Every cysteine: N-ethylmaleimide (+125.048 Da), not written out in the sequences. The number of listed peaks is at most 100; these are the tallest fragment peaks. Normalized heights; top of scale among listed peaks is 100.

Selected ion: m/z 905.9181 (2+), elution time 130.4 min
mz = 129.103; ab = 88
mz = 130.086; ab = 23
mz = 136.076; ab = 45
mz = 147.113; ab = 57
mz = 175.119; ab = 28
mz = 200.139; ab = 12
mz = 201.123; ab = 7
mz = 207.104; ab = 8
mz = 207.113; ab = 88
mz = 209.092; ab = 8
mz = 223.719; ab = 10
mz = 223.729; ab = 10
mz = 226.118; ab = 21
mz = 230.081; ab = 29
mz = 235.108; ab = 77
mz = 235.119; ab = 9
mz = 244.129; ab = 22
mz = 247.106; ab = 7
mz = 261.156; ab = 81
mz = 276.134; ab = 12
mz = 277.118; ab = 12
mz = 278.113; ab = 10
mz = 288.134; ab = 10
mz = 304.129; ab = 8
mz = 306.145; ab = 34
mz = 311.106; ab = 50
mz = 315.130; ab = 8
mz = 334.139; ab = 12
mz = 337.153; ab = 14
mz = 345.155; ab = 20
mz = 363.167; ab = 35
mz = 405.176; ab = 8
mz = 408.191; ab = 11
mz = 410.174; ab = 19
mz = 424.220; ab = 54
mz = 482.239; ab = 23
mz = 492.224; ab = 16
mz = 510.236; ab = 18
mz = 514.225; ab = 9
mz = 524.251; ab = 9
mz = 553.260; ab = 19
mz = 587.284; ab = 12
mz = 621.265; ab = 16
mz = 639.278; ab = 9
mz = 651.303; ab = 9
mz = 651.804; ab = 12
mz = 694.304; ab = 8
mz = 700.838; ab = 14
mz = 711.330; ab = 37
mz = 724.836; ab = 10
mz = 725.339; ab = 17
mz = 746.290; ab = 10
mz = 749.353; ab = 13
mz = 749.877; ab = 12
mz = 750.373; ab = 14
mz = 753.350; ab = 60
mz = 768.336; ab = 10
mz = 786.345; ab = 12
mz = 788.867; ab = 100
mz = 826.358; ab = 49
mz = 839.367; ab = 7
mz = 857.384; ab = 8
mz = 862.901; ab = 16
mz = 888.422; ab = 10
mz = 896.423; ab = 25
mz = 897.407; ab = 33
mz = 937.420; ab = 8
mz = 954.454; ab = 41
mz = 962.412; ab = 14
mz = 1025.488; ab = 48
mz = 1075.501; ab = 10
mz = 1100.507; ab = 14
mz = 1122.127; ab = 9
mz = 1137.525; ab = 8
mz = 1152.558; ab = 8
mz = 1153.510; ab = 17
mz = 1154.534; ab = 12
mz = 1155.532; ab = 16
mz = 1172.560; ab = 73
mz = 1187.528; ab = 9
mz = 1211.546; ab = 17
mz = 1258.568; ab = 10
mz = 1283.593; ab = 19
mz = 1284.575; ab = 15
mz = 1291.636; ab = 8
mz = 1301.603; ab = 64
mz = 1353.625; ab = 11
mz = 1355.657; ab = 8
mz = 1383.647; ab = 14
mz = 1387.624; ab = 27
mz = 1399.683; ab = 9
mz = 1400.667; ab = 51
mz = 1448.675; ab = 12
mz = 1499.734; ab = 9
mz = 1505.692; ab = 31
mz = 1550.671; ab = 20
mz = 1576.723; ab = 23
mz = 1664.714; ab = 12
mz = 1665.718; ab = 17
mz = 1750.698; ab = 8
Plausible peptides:
* SFAGFEFAKDSAEYNK [very high, 99%]
Mass error: +0.4 ppm | Bond coverage: 14 of 15 | Order not shown by the fragments: S1-F2
Labelled peaks:
  147.113 y1
  261.156 y2
  424.220 y3
  553.260 y4
  711.330 y6
  826.358 y7
  954.454 y8
  1025.488 y9
  1172.560 y10
  1301.603 y11
  651.303 y11^2
  1448.675 y12
  724.836 y12^2
  1505.692 y13
  753.350 y13^2
  1576.723 y14
  788.867 y14^2
  235.108 b2
  306.145 b3
  363.167 b4
  510.236 b5
  639.278 b6
  786.345 b7
  857.384 b8
  1100.507 b10
  1187.528 b11
  1258.568 b12
  1387.624 b13
  1550.671 b14
  1664.714 b15
  129.103 y1-H2O
  130.086 y1-NH3
  244.129 y2-NH3
  937.420 y8-NH3
  1155.532 y10-NH3
  1283.593 y11-H2O
  1284.575 y11-NH3
  288.134 b3-H2O
  345.155 b4-H2O
  492.224 b5-H2O
  621.265 b6-H2O
  768.336 b7-H2O
  839.367 b8-H2O
  207.113 a2
  482.239 a5
  897.407 precursor-NH3^2
  200.139 int. AK
  276.134 int. FAG
  277.118 int. FE
  278.113 int. YN
  334.139 int. GFE
  405.176 int. AGFE
  136.076 Y immonium
  651.804 y11^2 isotope
  725.339 y12^2 isotope
  1665.718 b15 isotope

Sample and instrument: Species: Drosophila melanogaster. Conditions of this sample: strain: S2R+; material: cells; genotype: control knockdown (lacZ dsRNA). The digestion used trypsin. Measured on Q Exactive Plus (HCD).